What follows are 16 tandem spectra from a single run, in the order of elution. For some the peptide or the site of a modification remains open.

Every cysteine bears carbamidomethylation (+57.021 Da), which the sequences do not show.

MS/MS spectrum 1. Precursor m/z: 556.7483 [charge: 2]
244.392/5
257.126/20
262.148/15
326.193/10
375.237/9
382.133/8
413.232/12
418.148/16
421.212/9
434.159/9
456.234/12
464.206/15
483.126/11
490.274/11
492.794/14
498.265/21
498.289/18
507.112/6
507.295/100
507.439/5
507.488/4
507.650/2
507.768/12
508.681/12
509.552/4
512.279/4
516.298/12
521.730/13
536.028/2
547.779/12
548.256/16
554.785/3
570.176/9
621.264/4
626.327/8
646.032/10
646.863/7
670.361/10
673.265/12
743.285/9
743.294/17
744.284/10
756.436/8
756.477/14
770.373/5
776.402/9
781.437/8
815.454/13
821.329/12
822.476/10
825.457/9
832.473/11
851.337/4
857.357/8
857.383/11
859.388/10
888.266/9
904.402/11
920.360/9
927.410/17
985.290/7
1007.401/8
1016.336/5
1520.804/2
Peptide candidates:
1. ANALY[Phospho]THSR: 90%
Mass error: +0.8 ppm
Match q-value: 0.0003
Precursor neutral mass: 1111.482 Da
Assignments: 262.148 y2, 743.285 y5, 927.410 y7, 464.206 y7 2+, 257.126 b3, 851.337 b7, 920.360 b8-H2O, 507.768 precursor-H3PO4 2+

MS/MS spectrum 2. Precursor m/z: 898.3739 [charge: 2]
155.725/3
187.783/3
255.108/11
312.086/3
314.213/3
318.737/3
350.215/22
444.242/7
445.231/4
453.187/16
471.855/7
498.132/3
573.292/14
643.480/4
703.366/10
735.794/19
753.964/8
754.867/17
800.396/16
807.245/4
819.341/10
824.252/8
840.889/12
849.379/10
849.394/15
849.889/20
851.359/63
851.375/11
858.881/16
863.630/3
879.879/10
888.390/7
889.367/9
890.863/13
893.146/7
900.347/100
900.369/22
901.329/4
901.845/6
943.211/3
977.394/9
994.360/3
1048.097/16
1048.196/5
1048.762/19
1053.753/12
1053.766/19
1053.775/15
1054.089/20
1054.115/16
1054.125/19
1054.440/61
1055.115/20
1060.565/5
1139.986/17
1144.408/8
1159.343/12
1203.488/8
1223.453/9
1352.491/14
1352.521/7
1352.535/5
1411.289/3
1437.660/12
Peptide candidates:
1. IHVQSSS[Phospho]DSSDEPAEK: 60%
2. IHVQS[Phospho]SSDSSDEPAEK: 15%
3. IHVQSS[Phospho]SDSSDEPAEK: 5%
4. another sequence or form: 20%
The fragments leave the site open.
Precursor neutral mass: 1794.733 Da
Assignments (first sequence): 444.242 y4, 573.292 y5, 977.394 y9, 1144.408 y10, 350.215 b3, 819.341 b7, 1223.453 b11, 1352.491 b12, 849.379 precursor-H3PO4 2+, 889.367 precursor-H2O 2+, 849.889 precursor-H3PO4 2+ isotope

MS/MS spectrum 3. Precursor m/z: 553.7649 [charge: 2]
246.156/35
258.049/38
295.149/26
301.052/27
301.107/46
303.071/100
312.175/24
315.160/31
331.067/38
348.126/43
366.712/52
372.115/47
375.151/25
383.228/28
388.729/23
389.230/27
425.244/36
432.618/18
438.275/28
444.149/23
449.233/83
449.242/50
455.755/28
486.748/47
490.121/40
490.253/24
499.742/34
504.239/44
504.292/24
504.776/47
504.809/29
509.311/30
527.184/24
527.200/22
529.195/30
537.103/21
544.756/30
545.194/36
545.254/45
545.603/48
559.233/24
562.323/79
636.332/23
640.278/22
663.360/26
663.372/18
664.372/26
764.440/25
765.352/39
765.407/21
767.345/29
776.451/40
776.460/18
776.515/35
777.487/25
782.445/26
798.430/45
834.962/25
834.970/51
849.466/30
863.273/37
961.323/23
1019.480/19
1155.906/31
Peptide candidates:
1. SY[Phospho]LTIHHR: 99%
Mass error: +7.5 ppm
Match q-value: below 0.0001
Precursor neutral mass: 1105.515 Da
Assignments: 312.175 y2, 449.233 y3, 562.323 y4, 663.372 y5, 776.451 y6, 388.729 y6 2+, 1019.480 y7, 331.067 b2, 444.149 b3, 545.194 b4, 295.149 y2-NH3, 527.184 b4-H2O, 640.278 b5-H2O, 303.071 a2, 504.776 precursor-H3PO4 2+, 544.756 precursor-H2O 2+, 545.254 precursor-NH3 2+

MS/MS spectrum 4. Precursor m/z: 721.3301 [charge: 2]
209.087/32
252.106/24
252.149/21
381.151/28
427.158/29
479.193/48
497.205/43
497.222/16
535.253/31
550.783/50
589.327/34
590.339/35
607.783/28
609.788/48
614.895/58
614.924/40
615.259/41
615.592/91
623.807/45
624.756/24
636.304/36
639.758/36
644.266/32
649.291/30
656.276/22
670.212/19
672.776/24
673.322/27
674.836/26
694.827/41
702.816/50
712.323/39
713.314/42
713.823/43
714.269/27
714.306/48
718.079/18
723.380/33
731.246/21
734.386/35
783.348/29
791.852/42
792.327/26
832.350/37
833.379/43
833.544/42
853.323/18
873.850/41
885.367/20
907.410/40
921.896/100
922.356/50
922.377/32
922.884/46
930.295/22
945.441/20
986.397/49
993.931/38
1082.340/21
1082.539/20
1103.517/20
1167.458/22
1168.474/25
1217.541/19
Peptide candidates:
1. SHNSALY[Phospho]SQVQK: 90%
Mass error: +4.0 ppm
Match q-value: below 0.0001
Precursor neutral mass: 1440.646 Da
Assignments: 589.327 y5, 832.350 y6, 945.441 y7, 1103.517 y9, 1217.541 y10, 497.205 b5, 853.323 b7, 427.158 b7 2+, 1167.458 b10, 479.193 b5-H2O, 922.356 b8-H2O, 639.758 b11-NH3 2+, 712.323 precursor-H2O 2+

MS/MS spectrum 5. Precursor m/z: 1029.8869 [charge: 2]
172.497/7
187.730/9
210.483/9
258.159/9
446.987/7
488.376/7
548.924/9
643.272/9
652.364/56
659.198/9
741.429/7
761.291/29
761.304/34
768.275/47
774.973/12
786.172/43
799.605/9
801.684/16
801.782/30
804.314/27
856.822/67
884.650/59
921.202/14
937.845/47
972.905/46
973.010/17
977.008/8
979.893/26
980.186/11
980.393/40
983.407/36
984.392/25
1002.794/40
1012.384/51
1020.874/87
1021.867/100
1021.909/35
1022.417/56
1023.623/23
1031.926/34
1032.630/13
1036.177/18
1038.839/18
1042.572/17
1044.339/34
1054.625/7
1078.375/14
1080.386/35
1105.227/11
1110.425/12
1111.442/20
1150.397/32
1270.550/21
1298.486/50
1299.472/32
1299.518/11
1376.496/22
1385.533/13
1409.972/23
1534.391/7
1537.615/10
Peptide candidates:
1. WCNSGSQEEGYSQY[Phospho]QR: 70%
2. WCNSGSQEEGYS[Phospho]QYQR: 20%
3. another sequence or form: 10%
The fragments leave the site open.
Precursor neutral mass: 2057.759 Da
Assignments (first sequence): 761.304 y5, 1110.425 y8, 856.822 y14 2+, 1078.375 b9, 1298.486 b11, 1385.533 b12, 1020.874 precursor-H2O 2+

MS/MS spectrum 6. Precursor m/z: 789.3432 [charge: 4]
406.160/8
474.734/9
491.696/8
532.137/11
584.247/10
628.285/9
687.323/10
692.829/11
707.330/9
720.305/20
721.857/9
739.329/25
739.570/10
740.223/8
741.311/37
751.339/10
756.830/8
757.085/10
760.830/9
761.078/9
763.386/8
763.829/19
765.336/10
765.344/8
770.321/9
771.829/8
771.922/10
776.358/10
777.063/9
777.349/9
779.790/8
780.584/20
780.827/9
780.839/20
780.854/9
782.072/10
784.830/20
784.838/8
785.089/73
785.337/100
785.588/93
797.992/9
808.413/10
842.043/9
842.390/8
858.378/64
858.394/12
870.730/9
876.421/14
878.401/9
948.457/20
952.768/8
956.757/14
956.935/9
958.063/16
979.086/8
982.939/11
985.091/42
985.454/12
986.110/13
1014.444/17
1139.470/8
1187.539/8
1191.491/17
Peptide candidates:
1. NSSY[Phospho]VHGGVDASGKPQEAVY[Phospho]GQNDIHHK: 75%
2. NS[Phospho]SYVHGGVDASGKPQEAVY[Phospho]GQNDIHHK: 5%
3. another sequence or form: 20%
The fragments leave the site open.
Precursor neutral mass: 3153.344 Da
Assignments (first sequence): 763.386 y6, 948.457 y8, 474.734 y8 2+, 1191.491 y9, 858.378 y14 2+, 777.349 y21 3+, 842.043 y23 3+, 985.091 y26 3+, 760.830 y27 4+, 532.137 b4, 720.305 b14 2+, 797.992 b22 3+, 985.454 y17-H2O 2+, 784.838 precursor-H2O 4+, 785.089 precursor-NH3 4+, 761.078 y27 4+ isotope, 785.337 precursor-NH3 4+ isotope, 785.588 precursor-NH3 4+ 2nd isotope

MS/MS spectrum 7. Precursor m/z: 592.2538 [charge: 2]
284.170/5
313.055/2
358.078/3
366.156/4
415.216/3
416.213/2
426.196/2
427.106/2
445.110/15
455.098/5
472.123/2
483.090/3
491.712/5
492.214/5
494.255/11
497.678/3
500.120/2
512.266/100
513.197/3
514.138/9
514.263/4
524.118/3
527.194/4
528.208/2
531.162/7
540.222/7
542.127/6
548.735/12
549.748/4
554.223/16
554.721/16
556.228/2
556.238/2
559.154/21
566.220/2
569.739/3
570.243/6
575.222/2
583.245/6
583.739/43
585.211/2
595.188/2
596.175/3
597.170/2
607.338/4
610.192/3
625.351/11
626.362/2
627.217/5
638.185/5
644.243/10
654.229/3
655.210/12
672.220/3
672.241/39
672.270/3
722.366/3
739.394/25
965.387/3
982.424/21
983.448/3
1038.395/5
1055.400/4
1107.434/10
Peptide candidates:
1. SNY[Phospho]NLPMHK: 99%
Mass error: +3.2 ppm
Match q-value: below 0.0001
Precursor neutral mass: 1182.493 Da
Assignments: 284.170 y2, 415.216 y3, 512.266 y4, 625.351 y5, 739.394 y6, 982.424 y7, 491.712 y7 2+, 548.735 y8 2+, 445.110 b3, 559.154 b4, 672.241 b5, 494.255 y4-H2O, 722.366 y6-NH3, 965.387 y7-NH3, 540.222 y8-NH3 2+, 427.106 b3-H2O, 542.127 b4-NH3, 654.229 b5-H2O, 655.210 b5-NH3, 531.162 a4, 644.243 a5, 583.245 precursor-H2O 2+, 583.739 precursor-NH3 2+, 358.078 int NY[Phospho], 472.123 int NY[Phospho]N, 585.211 int NY[Phospho]NL, 492.214 y7 2+ isotope

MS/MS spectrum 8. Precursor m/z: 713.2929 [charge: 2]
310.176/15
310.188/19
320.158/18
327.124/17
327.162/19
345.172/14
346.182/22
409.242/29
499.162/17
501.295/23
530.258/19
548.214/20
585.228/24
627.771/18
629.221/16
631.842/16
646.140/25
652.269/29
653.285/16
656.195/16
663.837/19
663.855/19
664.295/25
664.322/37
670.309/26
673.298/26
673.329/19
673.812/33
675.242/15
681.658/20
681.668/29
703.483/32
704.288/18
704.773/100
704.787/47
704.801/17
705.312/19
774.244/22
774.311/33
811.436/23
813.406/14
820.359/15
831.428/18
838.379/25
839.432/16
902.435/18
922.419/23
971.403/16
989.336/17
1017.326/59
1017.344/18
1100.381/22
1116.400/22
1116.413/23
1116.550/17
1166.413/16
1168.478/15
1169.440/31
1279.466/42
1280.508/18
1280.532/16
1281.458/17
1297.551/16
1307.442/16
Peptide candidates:
1. KESY[Phospho]SVY[Phospho]VYK: 90%
2. KES[Phospho]YSVY[Phospho]VYK: 5%
The fragments leave the site open.
Mass error: +3.2 ppm
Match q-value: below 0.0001
Precursor neutral mass: 1424.571 Da
Assignments (first sequence): 310.176 y2, 409.242 y3, 652.269 y4, 838.379 y6, 345.172 b3, 675.242 b5, 774.311 b6, 1017.344 b7, 1116.400 b8, 1279.466 b9, 820.359 y6-H2O, 327.162 b3-H2O, 989.336 a7, 664.295 precursor-H3PO4 2+, 704.288 precursor-H2O 2+, 704.773 precursor-NH3 2+

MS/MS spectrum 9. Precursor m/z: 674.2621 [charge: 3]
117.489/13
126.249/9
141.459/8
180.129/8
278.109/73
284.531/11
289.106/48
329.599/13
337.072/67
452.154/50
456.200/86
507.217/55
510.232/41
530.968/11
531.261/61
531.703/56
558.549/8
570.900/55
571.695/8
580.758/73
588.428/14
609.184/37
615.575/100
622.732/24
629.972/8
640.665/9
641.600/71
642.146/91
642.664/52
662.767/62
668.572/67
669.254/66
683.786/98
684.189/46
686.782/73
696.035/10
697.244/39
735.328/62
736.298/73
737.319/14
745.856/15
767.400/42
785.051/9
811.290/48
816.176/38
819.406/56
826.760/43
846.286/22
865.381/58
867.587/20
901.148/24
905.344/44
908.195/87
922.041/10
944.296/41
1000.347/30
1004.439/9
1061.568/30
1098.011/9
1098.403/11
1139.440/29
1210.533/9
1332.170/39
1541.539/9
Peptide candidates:
1. CQYVGNCSFAHS[Phospho]PEER: 90%
Mass error: +2.0 ppm
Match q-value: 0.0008
Precursor neutral mass: 2019.764 Da
Assignments: 697.244 y5, 905.344 y7, 1139.440 y9, 452.154 b3, 662.767 b11 2+, 686.782 y12-H3PO4 2+, 1098.403 b9-H2O, 641.600 precursor-H3PO4 3+, 668.572 precursor-NH3 3+

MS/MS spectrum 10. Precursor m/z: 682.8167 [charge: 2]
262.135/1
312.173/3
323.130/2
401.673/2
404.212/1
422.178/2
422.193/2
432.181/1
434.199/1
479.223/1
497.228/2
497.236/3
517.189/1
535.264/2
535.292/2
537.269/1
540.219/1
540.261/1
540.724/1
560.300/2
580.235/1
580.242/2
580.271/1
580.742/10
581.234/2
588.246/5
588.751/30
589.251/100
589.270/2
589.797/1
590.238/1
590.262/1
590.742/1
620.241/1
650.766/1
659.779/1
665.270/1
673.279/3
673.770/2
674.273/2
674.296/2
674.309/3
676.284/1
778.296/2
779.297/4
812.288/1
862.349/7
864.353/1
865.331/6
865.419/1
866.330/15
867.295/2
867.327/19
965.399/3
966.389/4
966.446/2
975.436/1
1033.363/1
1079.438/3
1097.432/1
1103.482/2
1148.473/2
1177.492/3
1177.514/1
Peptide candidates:
1. RLYY[Phospho]EGLQDK: 65%
2. RLY[Phospho]YEGLQDK: 25%
The fragments leave the site open.
Precursor neutral mass: 1363.619 Da
Assignments (first sequence): 262.135 y2, 560.300 y5, 676.284 b4, 862.349 b6, 975.436 b7, 1103.482 b8, 479.223 b7-H2O 2+, 674.296 precursor-NH3 2+

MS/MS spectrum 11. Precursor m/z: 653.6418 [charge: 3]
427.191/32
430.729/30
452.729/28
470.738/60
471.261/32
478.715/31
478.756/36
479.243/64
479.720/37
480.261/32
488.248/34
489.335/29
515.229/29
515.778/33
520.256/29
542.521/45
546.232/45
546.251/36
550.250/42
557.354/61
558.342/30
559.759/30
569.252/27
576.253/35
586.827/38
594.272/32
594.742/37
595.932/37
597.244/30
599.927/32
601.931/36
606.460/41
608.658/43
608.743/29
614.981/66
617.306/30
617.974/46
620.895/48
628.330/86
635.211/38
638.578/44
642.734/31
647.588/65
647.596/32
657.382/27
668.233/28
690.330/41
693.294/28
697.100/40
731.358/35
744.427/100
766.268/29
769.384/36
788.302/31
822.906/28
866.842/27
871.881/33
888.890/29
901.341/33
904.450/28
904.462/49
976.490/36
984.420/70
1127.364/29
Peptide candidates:
1. LKT[Phospho]PST[Phospho]PVACSTPAQLK: 40%
2. LKT[Phospho]PS[Phospho]TPVACSTPAQLK: 35%
3. LKTPS[Phospho]T[Phospho]PVACSTPAQLK: 15%
The fragments leave the site open.
Precursor neutral mass: 1957.904 Da
Assignments (first sequence): 657.382 y6, 744.427 y7, 904.462 y8, 452.729 y8 2+, 488.248 y9 2+, 520.256 b4, 788.302 b6, 984.420 b8, 690.330 b6-H3PO4, 479.243 b9-H3PO4 2+, 693.294 b12-H2O 2+, 515.229 int PVACS

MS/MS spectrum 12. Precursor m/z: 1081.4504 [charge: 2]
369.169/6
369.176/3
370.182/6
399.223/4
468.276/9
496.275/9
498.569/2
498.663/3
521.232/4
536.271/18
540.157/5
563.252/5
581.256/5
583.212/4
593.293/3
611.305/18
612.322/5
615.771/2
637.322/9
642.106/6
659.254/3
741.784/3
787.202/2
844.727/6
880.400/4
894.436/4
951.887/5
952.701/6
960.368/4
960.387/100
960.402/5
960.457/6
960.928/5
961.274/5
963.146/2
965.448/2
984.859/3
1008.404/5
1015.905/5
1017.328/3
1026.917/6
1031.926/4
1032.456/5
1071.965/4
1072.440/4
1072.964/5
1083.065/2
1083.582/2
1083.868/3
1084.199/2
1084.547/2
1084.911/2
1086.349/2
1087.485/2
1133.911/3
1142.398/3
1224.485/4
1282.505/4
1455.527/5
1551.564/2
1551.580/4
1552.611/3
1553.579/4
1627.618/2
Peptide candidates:
1. IEPGVDPDDTY[Phospho]NETPYEK: 75%
2. IEPGVDPDDT[Phospho]YNETPYEK: 10%
The fragments leave the site open.
Precursor neutral mass: 2160.886 Da
Assignments (first sequence): 536.271 y4, 637.322 y5, 880.400 y7, 1224.485 y9, 1551.580 y12, 960.387 y16 2+, 496.275 b5, 611.305 b6, 1282.505 b11, 951.887 y16-NH3 2+, 1015.905 y17-H2O 2+, 593.293 b6-H2O, 1032.456 precursor-H3PO4 2+, 1072.440 precursor-H2O 2+, 369.176 int PGVD, 581.256 int PGVDPD

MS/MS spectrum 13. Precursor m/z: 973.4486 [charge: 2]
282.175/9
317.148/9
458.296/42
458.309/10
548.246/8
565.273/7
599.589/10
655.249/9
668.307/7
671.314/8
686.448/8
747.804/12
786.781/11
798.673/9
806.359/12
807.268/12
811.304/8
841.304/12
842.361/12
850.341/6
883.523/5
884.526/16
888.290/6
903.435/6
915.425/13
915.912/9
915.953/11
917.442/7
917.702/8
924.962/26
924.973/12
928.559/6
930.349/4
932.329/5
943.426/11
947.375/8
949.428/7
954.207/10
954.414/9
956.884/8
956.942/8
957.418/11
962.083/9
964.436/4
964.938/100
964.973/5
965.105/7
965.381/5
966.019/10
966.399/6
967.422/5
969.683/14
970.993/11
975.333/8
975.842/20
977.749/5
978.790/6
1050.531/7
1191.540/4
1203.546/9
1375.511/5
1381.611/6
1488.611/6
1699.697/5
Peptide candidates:
1. QEGHLDSES[Phospho]PTNIPLTK: 80%
2. QEGHLDS[Phospho]ESPTNIPLTK: 5%
The fragments leave the site open.
Precursor neutral mass: 1944.883 Da
Assignments (first sequence): 458.296 y4, 883.523 y8, 1050.531 y9, 1381.611 y12, 565.273 b5, 1375.511 b12, 1488.611 b13, 548.246 b5-NH3, 965.381 b9-H3PO4, 964.436 precursor-H2O 2+, 964.938 precursor-NH3 2+

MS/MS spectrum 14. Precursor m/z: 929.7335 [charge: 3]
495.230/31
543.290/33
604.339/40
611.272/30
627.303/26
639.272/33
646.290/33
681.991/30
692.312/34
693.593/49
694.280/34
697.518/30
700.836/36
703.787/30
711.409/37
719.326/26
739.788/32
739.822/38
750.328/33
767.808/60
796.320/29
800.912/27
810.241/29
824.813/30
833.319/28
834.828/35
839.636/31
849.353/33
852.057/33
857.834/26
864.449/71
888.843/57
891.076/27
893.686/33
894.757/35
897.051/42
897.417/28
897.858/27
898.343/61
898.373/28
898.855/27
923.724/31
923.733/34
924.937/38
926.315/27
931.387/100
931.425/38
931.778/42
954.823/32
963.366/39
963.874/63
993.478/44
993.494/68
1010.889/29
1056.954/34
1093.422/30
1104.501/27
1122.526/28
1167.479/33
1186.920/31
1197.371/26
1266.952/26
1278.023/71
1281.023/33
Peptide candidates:
1. LPQQDHTTTTDS[Phospho]EMEEPYLQESK: 25%
2. LPQQDHT[Phospho]TTTDSEMEEPYLQESK: 25%
3. LPQQDHTT[Phospho]TTDSEMEEPYLQESK: 20%
4. LPQQDHTTT[Phospho]TDSEMEEPYLQESK: 10%
5. another sequence or form: 20%
The fragments leave the site open.
Precursor neutral mass: 2786.179 Da
Assignments (first sequence): 604.339 y5, 864.449 y7, 993.494 y8, 1122.526 y9, 767.808 b13 2+, 833.319 b14 2+, 897.858 b15 2+, 1010.889 b17 2+, 1104.501 y9-H2O, 611.272 b11-NH3 2+, 694.280 b12-H2O 2+, 824.813 b14-NH3 2+, 888.843 b15-H2O 2+, 923.724 precursor-H2O 3+

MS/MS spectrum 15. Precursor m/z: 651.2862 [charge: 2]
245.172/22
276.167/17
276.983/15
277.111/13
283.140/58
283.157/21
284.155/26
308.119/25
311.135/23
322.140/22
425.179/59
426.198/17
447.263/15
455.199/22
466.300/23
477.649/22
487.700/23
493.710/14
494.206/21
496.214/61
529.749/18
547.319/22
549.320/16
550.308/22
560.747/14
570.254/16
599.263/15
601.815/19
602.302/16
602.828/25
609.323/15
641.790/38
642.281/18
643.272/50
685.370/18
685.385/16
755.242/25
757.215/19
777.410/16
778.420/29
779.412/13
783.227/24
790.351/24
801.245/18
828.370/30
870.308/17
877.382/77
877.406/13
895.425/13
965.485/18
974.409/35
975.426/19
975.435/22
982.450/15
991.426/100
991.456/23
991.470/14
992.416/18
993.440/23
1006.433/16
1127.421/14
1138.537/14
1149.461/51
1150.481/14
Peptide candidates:
1. YFNSY[Phospho]TLTGR: 90%
Mass error: +6.9 ppm
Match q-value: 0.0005
Precursor neutral mass: 1300.558 Da
Assignments: 547.319 y5, 790.351 y6, 877.382 y7, 991.426 y8, 496.214 y8 2+, 311.135 b2, 425.179 b3, 755.242 b5, 974.409 y8-NH3, 487.700 y8-NH3 2+, 560.747 y9-H2O 2+, 494.206 b4-H2O, 283.140 a2, 602.302 precursor-H3PO4 2+, 642.281 precursor-H2O 2+

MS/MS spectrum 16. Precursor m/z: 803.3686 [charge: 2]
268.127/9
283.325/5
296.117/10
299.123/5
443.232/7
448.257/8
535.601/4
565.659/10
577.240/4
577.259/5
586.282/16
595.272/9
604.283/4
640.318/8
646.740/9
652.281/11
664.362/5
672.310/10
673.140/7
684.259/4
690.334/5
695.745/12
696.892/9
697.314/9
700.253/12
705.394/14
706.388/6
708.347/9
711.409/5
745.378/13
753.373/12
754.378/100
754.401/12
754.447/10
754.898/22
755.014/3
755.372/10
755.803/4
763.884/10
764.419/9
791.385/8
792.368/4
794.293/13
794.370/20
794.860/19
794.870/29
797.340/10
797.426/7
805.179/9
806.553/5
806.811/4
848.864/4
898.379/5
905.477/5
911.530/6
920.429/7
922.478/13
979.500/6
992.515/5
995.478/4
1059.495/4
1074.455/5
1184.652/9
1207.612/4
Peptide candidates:
1. RGS[Phospho]LTLTISGES[Phospho]PK: 80%
2. RGSLT[Phospho]LTISGES[Phospho]PK: 10%
3. another sequence or form: 10%
The fragments leave the site open.
Precursor neutral mass: 1604.723 Da
Assignments (first sequence): 684.259 y6, 797.340 y7, 898.379 y8, 595.272 b5, 708.347 b6, 922.478 b8, 586.282 y6-H3PO4, 1207.612 y11-H2O, 577.259 b5-H2O, 690.334 b6-H2O, 711.409 b7-H3PO4, 791.385 b7-H2O, 792.368 b7-NH3, 911.530 b9-H3PO4, 754.378 precursor-H3PO4 2+, 794.370 precursor-H2O 2+, 794.860 precursor-NH3 2+, 794.870 precursor-H2O 2+ isotope

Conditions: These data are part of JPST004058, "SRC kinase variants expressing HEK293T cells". The sample comes from Homo sapiens. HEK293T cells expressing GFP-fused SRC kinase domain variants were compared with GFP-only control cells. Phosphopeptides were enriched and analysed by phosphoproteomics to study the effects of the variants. The sample: strain: HEK293T; material: cell lysate; extract: TiO2 phosphopeptide enrichment. The digestion used trypsin.